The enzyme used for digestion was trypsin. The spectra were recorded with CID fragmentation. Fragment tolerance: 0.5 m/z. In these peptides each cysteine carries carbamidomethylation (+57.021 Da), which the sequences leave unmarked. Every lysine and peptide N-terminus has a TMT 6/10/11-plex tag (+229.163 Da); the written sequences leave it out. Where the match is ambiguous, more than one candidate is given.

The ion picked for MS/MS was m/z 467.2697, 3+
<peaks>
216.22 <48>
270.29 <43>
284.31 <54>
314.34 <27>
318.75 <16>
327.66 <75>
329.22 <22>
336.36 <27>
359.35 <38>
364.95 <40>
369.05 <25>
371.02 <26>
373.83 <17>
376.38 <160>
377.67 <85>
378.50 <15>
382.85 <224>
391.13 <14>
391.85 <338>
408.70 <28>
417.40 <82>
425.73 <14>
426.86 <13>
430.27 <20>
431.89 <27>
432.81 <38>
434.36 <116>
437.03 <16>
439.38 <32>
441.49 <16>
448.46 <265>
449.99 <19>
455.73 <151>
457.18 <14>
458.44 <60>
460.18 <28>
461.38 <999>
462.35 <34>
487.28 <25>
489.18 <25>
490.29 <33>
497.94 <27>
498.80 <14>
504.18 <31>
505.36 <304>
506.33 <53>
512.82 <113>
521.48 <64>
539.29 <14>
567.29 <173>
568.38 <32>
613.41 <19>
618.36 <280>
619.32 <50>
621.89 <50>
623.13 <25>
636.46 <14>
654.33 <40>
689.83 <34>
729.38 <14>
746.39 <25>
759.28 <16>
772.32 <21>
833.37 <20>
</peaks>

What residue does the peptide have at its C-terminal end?
Lysine, written K.

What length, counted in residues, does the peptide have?
8 residues in total.

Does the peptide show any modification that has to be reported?
The answer is no.

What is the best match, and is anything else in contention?
EAHSQIEK [99%]

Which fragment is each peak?
376.38 is y1+; 505.36 is y2+; 618.36 is y3+; 746.39 is y4+; 417.40 is y5++; 521.48 is y7++; 430.27 is b2+; 567.29 is b3+; 654.33 is b4+; 327.66 is b4++; 391.85 is b5++; 448.46 is b6++; 487.28 is y2-H2O+; 382.85 is b5-H2O++; 461.38 is precursor-H2O+++; 506.33 is y2+ M+1; 568.38 is b3+ M+1; 619.32 is y3+ M+1

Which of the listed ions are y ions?
y1, y2, y3, y4, y5 and y7.

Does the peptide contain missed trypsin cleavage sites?
None.

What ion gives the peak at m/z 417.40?
The identity of the m/z 417.40 peak is y5++: the last 5 residues (SQIEK), charge 2+.

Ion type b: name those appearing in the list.
b2, b3, b4, b5 and b6.